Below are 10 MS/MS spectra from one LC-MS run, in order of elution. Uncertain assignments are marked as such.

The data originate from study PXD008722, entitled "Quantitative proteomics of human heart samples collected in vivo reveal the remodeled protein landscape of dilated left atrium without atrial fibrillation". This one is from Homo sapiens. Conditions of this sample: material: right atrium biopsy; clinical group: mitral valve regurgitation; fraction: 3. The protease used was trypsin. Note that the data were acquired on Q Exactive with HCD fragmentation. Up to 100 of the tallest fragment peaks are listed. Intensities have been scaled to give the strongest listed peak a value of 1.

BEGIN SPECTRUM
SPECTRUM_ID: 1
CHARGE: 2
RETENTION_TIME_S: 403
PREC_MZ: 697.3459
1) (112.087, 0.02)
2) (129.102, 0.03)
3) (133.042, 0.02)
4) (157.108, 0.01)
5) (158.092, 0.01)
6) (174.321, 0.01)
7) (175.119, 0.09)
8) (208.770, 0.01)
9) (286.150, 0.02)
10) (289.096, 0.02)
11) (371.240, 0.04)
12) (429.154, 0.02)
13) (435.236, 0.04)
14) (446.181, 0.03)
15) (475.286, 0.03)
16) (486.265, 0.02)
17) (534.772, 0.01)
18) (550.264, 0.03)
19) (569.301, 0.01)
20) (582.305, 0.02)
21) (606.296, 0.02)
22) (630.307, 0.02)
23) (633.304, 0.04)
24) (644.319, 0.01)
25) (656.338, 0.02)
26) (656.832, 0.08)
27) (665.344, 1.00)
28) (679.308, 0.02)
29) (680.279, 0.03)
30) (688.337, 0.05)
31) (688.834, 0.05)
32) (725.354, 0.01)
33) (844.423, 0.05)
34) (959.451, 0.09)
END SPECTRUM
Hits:
- RKSTQAGDDLM[Oxidation]R [fairly high]
Assignments: imm R-NH3 at 112.087, y1-H2O at 157.108, y1-NH3 at 158.092, y1 at 175.119, y3-CH4SO at 371.240, y3 at 435.236, y4-CH4SO at 486.265, y4 at 550.264, p-CH4SO^2 at 665.344, p-H2O^2 at 688.337, p-NH3^2 at 688.834, b8 at 844.423, b9 at 959.451

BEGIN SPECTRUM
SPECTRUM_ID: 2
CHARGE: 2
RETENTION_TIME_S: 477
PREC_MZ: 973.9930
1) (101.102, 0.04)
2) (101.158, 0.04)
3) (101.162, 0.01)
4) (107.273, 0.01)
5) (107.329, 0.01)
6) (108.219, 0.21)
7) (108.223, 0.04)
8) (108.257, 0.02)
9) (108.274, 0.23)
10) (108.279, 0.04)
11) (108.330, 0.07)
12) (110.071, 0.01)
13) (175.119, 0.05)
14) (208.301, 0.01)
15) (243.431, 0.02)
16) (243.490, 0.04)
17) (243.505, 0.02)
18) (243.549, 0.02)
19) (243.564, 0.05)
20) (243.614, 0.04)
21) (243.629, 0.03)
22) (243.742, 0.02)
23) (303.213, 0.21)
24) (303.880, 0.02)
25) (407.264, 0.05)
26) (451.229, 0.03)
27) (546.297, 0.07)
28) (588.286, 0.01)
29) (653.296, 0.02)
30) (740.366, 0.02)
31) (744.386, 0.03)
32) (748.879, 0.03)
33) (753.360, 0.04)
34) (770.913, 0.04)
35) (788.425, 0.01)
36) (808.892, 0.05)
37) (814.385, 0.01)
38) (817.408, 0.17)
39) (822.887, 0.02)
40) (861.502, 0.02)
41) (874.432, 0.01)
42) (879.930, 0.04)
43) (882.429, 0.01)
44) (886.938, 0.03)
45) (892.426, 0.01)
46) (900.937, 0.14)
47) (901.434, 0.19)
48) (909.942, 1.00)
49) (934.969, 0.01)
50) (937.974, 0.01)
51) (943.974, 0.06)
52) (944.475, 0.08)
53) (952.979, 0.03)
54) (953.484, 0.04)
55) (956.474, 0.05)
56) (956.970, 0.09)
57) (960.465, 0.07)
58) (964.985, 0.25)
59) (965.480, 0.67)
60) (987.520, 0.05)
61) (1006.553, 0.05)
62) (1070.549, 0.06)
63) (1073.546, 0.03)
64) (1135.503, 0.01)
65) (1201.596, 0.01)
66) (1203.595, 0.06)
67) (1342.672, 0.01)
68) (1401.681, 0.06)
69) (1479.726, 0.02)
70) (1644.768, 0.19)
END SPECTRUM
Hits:
- ALEHHRSEIQAEQDRK [high]
Assignments: imm H at 110.071, y2 at 303.213, b4 at 451.229, y4 at 546.297, b5 at 588.286, y12-NH3^2 at 740.366, b6 at 744.386, y12^2 at 748.879, y13-NH3^2 at 808.892, b7-NH3 at 814.385, y13^2 at 817.408, b14^2 at 822.887, y7 at 874.432, b15-NH3^2 at 892.426, b15^2 at 900.937, b15^2 iso1 at 901.434, b8 at 960.465, p-H2O^2 at 964.985, p-NH3^2 at 965.480, y8 at 987.520, b9 at 1073.546, b10 at 1201.596, y10 at 1203.595, y11-NH3 at 1342.672, b12 at 1401.681, y12-NH3 at 1479.726, b14 at 1644.768

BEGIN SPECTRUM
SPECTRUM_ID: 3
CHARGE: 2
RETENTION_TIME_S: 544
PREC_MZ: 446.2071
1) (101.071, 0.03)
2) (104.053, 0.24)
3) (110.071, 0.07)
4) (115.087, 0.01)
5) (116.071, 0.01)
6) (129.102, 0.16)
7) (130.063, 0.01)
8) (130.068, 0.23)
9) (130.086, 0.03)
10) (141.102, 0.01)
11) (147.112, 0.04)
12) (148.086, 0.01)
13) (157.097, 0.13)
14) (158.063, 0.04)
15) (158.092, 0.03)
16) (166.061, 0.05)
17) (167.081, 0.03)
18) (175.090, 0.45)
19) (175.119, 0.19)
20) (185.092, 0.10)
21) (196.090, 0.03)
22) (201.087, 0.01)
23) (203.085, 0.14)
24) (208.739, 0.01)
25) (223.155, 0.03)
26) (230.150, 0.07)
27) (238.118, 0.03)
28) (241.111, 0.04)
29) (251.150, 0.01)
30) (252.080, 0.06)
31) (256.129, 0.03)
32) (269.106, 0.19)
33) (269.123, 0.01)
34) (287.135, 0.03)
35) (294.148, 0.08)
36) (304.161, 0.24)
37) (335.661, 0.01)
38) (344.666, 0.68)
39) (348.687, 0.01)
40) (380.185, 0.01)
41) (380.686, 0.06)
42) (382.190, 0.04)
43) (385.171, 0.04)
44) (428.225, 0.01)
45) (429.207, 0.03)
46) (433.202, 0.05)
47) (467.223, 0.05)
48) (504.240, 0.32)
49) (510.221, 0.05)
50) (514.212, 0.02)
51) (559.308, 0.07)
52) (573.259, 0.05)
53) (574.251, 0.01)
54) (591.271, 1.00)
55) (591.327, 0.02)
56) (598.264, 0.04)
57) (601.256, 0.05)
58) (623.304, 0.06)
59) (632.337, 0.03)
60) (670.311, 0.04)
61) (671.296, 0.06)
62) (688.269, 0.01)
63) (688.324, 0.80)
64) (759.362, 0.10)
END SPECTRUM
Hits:
- MAPSAEER picked at isotope +1 [fairly high]
Assignments: imm M at 104.053, int(PS-CO) at 157.097, y1-NH3 at 158.092, int(PS-H2O) at 167.081, a2 at 175.090, y1 at 175.119, int(PS) at 185.092, int(AE) at 201.087, b2 at 203.085, int(APS-H2O) at 238.118, int(APS) at 256.129, y2-NH3 at 287.135, y2 at 304.161, y6-H2O^2 at 335.661, y6^2 at 344.666, y7^2 at 380.185, y7^2 iso1 at 380.686, int(PSAE) at 385.171, y3 at 433.202, y4 at 504.240, int(PSAEE) at 514.212, y5-H2O at 573.259, y5-NH3 at 574.251, y5 at 591.271, y6-H2O at 670.311, y6-NH3 at 671.296, y6 at 688.324, y7 at 759.362

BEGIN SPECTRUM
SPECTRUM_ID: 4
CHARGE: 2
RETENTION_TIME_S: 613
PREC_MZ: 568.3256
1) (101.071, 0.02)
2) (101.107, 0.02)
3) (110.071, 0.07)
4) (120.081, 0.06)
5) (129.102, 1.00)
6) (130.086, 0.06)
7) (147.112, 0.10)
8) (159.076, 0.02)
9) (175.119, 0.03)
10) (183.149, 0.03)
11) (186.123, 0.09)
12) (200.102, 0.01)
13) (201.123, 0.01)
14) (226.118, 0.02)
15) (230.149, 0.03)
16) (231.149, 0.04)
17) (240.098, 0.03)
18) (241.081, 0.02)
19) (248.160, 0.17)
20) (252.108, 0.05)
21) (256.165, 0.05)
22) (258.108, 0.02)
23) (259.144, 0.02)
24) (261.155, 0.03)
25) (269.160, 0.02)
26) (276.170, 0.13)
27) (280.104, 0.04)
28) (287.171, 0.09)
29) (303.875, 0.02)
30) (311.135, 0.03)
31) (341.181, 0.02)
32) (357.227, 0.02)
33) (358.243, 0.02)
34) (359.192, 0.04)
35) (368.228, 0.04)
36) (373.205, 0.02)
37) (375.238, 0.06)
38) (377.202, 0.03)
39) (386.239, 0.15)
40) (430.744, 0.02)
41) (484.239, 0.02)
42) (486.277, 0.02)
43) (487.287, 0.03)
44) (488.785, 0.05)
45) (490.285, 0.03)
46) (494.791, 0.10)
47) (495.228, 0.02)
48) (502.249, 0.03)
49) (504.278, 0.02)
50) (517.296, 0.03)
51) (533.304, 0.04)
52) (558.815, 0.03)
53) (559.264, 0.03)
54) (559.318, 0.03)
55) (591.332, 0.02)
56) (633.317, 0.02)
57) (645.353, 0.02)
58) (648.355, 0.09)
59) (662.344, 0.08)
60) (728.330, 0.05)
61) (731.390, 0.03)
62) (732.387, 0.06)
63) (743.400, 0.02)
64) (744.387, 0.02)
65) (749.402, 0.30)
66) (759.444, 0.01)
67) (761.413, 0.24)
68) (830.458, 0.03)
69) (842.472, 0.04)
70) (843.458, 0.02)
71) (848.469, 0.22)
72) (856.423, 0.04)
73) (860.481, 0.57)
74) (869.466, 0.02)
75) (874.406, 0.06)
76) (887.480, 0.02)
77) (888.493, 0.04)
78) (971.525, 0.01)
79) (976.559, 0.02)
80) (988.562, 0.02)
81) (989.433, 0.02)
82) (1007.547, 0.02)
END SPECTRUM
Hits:
- FKVVERETK [high]
Assignments: imm K at 101.107, imm F at 120.081, y1-H2O at 129.102, y1-NH3 at 130.086, y1 at 147.112, y2-H2O at 230.149, y2 at 248.160, b2-NH3 at 259.144, b2 at 276.170, b3-H2O at 357.227, y3-H2O at 359.192, b3 at 375.238, y3 at 377.202, y7^2 at 430.744, y8^2 at 494.791, y4 at 533.304, p-H2O^2 at 559.318, y5 at 662.344, y6-H2O at 743.400, y6-NH3 at 744.387, b6 at 759.444, y6 at 761.413, y7-H2O at 842.472, y7-NH3 at 843.458, y7 at 860.481, b7 at 888.493, b8-H2O at 971.525

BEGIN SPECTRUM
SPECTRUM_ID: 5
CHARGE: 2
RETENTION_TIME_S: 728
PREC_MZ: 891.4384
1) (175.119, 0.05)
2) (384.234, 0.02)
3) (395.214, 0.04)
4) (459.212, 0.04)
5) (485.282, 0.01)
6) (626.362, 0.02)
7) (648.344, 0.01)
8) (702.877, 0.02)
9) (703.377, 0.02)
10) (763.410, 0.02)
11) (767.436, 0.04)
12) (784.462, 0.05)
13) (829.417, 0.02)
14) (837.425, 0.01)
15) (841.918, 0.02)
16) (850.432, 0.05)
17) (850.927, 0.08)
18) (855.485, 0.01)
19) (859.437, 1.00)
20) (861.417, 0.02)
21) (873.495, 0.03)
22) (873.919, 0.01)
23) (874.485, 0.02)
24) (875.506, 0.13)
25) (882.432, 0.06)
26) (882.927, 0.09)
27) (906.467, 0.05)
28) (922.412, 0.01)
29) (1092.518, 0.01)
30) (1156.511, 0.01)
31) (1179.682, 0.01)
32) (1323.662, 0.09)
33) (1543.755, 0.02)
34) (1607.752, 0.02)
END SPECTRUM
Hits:
- AVGRLEAVSHTSDM[Oxidation]HR [fairly high]
Assignments: y1 at 175.119, b4 at 384.234, y3-CH4SO at 395.214, y3 at 459.212, b6 at 626.362, p-CH4SO^2 at 859.437, p-H2O^2 at 882.432, p-NH3^2 at 882.927, y8-CH4SO at 922.412, y10-CH4SO at 1092.518, y10 at 1156.511, b13 at 1323.662, b15-CH4SO at 1543.755, b15 at 1607.752

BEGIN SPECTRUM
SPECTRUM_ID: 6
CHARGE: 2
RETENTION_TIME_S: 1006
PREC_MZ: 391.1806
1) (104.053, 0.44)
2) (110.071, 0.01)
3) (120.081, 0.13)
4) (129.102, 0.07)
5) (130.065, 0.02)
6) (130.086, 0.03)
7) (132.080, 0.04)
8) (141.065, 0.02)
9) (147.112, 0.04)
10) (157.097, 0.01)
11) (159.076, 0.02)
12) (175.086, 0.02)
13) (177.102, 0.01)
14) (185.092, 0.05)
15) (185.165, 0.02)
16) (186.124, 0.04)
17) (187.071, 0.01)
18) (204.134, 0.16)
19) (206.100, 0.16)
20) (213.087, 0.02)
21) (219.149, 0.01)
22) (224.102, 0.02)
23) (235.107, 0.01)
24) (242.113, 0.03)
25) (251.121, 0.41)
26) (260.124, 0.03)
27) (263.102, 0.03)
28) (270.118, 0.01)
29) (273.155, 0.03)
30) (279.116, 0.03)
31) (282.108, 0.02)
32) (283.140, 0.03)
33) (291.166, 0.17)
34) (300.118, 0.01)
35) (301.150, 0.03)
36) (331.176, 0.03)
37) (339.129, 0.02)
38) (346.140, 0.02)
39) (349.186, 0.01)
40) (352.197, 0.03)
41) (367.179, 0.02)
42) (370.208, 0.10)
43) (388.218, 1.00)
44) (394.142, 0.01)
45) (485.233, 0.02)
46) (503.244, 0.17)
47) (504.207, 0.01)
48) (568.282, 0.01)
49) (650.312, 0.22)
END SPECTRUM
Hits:
- MFDPSGK [high]
Assignments: imm M at 104.053, imm F at 120.081, y1-H2O at 129.102, y1-NH3 at 130.086, y1 at 147.112, int(PS-CO) at 157.097, int(PS) at 185.092, y2-H2O at 186.124, y2 at 204.134, int(DP) at 213.087, int(PSG-H2O) at 224.102, int(FD-CO) at 235.107, int(PSG) at 242.113, a2 at 251.121, int(FD) at 263.102, y3-H2O at 273.155, b2 at 279.116, int(DPS-H2O) at 282.108, y3 at 291.166, int(DPS) at 300.118, y4-H2O at 370.208, y4 at 388.218, b3 at 394.142, y5-H2O at 485.233, y5 at 503.244, y6 at 650.312

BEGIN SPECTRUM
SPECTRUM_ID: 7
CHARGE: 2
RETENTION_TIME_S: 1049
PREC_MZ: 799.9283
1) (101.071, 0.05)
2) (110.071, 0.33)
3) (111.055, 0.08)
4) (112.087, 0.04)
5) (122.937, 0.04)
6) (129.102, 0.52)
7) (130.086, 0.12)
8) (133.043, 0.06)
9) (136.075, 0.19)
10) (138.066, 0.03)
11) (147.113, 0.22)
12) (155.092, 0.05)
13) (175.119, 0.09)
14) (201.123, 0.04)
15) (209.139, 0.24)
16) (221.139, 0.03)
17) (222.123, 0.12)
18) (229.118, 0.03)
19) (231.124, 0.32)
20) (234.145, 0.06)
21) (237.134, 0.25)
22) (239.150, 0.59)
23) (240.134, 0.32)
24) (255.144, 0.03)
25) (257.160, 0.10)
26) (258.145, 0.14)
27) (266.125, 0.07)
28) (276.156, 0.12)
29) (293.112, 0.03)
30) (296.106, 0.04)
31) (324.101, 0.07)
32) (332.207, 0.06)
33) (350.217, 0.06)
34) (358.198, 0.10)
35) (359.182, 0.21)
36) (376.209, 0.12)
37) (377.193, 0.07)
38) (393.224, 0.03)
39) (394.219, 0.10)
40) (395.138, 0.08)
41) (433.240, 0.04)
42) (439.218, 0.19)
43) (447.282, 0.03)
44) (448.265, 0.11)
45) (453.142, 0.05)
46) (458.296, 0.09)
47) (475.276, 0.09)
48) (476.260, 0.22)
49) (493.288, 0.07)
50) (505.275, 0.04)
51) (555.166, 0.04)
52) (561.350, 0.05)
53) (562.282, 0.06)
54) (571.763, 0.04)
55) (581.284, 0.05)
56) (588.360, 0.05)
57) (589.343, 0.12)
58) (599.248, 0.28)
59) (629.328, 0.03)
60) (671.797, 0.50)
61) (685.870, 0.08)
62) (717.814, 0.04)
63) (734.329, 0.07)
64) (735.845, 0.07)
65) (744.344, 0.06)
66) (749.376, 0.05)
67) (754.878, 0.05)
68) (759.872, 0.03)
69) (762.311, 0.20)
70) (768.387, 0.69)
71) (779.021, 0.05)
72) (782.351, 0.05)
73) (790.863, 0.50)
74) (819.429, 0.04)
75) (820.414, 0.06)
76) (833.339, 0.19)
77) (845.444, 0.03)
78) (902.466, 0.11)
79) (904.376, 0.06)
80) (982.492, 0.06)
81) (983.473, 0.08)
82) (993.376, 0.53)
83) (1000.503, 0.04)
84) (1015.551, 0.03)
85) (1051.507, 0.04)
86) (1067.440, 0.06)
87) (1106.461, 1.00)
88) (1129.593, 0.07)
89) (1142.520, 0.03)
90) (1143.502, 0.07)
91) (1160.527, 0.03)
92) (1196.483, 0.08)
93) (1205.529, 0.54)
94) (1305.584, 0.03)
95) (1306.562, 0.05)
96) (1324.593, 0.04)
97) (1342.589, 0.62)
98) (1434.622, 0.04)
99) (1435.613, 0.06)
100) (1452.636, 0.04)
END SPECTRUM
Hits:
- EVLQNLGPKDKSDR [fairly high]
Assignments: imm Q at 101.071, imm R-NH3 at 112.087, y1 at 175.119, a2 at 201.123, b2 at 229.118, y4 at 505.275, y11^2 at 629.328, y12^2 at 685.870, y7 at 845.444, y8 at 902.466, y9 at 1015.551, y10 at 1129.593

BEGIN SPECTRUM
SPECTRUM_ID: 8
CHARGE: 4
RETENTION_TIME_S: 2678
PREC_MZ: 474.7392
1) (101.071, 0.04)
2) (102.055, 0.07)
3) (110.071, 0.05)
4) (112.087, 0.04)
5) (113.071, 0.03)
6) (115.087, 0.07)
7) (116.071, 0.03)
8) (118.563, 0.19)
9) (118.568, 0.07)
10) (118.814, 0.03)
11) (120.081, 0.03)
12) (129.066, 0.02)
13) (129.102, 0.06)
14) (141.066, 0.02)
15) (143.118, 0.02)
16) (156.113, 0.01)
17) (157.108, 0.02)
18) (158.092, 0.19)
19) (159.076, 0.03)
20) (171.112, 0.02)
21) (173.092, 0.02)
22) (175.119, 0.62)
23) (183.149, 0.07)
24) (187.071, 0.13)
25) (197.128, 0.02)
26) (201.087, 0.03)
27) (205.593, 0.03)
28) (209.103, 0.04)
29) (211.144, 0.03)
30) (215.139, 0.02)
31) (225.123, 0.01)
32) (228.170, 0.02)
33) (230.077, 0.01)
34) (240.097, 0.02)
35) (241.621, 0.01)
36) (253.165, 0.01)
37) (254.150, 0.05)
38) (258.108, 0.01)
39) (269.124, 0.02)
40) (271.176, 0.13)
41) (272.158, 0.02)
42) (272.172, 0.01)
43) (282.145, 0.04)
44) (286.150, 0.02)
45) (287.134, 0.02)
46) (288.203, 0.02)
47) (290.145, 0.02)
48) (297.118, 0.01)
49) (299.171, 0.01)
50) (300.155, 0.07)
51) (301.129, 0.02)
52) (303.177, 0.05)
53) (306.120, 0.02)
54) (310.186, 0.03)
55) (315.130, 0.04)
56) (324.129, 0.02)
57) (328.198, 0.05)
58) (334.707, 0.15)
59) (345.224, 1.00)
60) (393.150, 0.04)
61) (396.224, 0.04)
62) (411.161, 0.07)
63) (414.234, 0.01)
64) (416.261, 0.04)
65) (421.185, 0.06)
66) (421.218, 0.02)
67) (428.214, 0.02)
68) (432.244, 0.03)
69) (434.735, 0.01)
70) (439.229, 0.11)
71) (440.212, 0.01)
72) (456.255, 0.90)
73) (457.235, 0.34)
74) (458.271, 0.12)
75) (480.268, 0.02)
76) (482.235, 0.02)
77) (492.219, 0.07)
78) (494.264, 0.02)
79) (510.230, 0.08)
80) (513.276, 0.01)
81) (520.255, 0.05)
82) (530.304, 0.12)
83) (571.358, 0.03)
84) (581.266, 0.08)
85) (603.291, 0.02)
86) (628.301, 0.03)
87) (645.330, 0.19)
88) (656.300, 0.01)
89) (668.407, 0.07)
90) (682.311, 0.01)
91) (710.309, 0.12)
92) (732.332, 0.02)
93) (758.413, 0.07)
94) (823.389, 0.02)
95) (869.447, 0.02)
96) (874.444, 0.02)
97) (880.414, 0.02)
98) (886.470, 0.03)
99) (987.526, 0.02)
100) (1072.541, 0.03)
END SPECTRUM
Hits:
- IKC[Carbamidomethyl]DKATGIIEM[Oxidation]VMDR [fairly high]
Assignments: imm E at 102.055, imm R-NH3 at 112.087, y1-H2O at 157.108, y1-NH3 at 158.092, y1 at 175.119, y2 at 290.145, y3 at 421.185, b9^2 at 494.264, y4 at 520.255, y5-CH4SO at 603.291, y6-CH4SO at 732.332, b8 at 874.444, b9 at 987.526
Likely also present: HADSVAELGEQIDNLQR [z=4] - b2 at 209.103, y2 at 303.177, b3 at 324.129, b4 at 411.161, y3 at 416.261, b5 at 510.230, y4 at 530.304, b6 at 581.266, y5 at 645.330, b7 at 710.309, y6 at 758.413, b8 at 823.389, b9 at 880.414, y7 at 886.470, y9 at 1072.541

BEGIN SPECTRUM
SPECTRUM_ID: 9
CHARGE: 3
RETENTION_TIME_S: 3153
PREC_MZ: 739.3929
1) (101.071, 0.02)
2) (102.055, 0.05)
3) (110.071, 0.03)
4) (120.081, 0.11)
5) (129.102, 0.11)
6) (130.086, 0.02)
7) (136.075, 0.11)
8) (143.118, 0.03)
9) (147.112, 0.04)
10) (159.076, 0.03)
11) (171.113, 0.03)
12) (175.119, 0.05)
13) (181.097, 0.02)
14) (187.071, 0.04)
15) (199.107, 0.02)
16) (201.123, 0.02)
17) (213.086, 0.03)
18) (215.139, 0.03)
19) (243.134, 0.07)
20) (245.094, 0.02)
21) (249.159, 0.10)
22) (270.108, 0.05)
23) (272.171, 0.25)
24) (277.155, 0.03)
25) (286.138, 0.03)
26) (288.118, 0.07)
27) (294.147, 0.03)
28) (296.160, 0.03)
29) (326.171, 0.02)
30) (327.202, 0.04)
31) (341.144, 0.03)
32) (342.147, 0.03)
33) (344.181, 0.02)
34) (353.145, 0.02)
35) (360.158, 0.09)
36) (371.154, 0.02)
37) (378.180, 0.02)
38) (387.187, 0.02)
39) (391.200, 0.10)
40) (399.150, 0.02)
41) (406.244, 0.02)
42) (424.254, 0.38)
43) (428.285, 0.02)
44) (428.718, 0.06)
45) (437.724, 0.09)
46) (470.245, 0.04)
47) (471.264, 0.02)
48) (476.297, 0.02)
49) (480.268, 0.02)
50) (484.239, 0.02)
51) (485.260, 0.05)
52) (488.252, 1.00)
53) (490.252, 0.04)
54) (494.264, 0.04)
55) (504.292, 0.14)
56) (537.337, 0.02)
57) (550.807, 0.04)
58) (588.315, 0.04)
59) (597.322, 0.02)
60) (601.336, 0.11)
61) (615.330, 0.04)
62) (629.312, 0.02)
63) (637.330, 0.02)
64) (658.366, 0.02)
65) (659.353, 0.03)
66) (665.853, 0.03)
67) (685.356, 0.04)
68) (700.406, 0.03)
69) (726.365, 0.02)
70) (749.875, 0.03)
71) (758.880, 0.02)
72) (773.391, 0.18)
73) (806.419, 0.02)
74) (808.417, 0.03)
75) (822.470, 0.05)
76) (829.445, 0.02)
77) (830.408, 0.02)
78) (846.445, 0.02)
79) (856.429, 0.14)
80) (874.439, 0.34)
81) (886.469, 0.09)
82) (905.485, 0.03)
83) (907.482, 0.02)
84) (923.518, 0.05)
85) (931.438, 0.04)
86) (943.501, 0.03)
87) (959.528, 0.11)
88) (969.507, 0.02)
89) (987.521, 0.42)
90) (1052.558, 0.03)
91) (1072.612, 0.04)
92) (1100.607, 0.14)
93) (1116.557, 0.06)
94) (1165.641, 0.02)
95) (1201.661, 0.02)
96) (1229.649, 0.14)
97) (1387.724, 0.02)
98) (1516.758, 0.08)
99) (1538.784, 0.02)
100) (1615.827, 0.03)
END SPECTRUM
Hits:
- SRIFPGDTILETGEVIPPM[Oxidation]K [high]
Assignments: imm E at 102.055, imm F at 120.081, y1-H2O at 129.102, y1-NH3 at 130.086, y1 at 147.112, int(TG) at 159.076, int(GE) at 187.071, int(TI) at 215.139, int(LE) at 243.134, int(PM[Oxidation]) at 245.094, int(PGD) at 270.108, int(GEV) at 286.138, int(ETG) at 288.118, y2 at 294.147, int(LET-H2O) at 326.171, y3-CH4SO at 327.202, int(PPM[Oxidation]) at 342.147, int(LET) at 344.181, int(PGDT) at 371.154, int(GDTI) at 387.187, y3 at 391.200, y4-CH4SO at 424.254, b8-H2O^2 at 428.718, b8^2 at 437.724, y4-H2O at 470.245, a4 at 476.297, int(PGDTI) at 484.239, b9-H2O^2 at 485.260, y4 at 488.252, b9^2 at 494.264, b4 at 504.292, y5-CH4SO at 537.337, b10^2 at 550.807, int(PGDTIL) at 597.322, b11^2 at 615.330, b6 at 658.366, b12^2 at 665.853, b13-H2O^2 at 685.356, y6 at 700.406, b14-H2O^2 at 749.875, b14^2 at 758.880, b7 at 773.391, b15^2 at 808.417, y8-CH4SO at 822.470, y7 at 829.445, a8 at 846.445, b8-H2O at 856.429, b8 at 874.439, y8 at 886.469, y9-CH4SO at 923.518, a9 at 959.528, b9-H2O at 969.507, b9 at 987.521, y10-CH4SO at 1052.558, a10 at 1072.612, b10 at 1100.607, y10 at 1116.557, y11-CH4SO at 1165.641, a11 at 1201.661, b11 at 1229.649, b13 at 1387.724, b14 at 1516.758, b15 at 1615.827

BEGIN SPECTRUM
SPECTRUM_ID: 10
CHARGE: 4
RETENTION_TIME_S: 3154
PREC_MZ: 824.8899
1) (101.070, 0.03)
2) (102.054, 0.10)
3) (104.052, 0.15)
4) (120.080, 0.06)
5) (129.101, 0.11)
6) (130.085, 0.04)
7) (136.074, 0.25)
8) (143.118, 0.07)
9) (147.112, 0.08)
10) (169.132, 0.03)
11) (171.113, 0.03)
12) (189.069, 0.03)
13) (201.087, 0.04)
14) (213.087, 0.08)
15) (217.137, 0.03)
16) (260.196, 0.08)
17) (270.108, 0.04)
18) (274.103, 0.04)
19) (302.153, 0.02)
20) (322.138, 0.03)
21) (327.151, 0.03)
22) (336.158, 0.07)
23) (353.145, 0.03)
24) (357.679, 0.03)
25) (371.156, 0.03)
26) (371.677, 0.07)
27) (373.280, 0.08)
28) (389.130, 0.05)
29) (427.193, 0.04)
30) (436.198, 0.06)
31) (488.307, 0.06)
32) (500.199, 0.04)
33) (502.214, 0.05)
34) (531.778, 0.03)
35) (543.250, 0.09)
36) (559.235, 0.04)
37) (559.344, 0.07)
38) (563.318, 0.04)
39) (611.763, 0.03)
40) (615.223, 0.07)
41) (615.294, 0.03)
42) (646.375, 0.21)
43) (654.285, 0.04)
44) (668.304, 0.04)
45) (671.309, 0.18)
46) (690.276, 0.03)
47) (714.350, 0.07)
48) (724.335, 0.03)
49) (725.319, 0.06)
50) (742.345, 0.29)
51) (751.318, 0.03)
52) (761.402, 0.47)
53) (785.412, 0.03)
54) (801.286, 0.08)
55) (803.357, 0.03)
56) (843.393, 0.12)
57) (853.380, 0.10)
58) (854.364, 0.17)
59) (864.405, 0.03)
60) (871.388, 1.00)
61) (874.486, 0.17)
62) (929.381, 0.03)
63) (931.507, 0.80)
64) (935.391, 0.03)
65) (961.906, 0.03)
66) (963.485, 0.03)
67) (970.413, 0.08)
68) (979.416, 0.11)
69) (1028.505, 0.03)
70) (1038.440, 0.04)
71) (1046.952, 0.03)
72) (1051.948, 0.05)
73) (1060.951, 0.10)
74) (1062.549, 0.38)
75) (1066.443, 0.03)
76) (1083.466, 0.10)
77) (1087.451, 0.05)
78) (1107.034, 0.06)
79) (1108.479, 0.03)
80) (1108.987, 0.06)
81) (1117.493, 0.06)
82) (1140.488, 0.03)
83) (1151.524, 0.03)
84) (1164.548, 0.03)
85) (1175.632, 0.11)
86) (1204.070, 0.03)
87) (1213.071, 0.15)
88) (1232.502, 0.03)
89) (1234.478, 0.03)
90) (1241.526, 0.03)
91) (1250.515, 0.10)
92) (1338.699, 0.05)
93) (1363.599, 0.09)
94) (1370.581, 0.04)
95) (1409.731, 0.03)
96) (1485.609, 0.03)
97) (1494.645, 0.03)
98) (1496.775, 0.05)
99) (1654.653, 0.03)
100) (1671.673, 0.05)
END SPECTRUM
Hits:
- QREEQAEPDGTEVADKAGYLM[Oxidation]GLNSAEMLK [medium]
- QREEQAEPDGTEVADKAGYLMGLNSAEM[Oxidation]LK [very low]
Localization is not certain.
Assignments under the best match: a1 at 101.070, imm E at 102.054, imm M at 104.052, y1-H2O at 129.101, y1-NH3 at 130.085, imm Y at 136.074, y1 at 147.112, y2 at 260.196, int(PDG) at 270.108, int(DGT) at 274.103, b5-H2O^2 at 327.151, b5^2 at 336.158, int(PDGT) at 371.156, b6^2 at 371.677, b7-H2O^2 at 427.193, b7^2 at 436.198, int(PDGTE) at 500.199, b4 at 543.250, b5-NH3 at 654.285, b5 at 671.309, a6 at 714.350, b6-H2O at 724.335, b6-NH3 at 725.319, b6 at 742.345, a7 at 843.393, b7-H2O at 853.380, b7-NH3 at 854.364, b7 at 871.388, y19^2 at 1028.505, b9-NH3 at 1066.443, b9 at 1083.466, b10 at 1140.488, b11 at 1241.526, b12 at 1370.581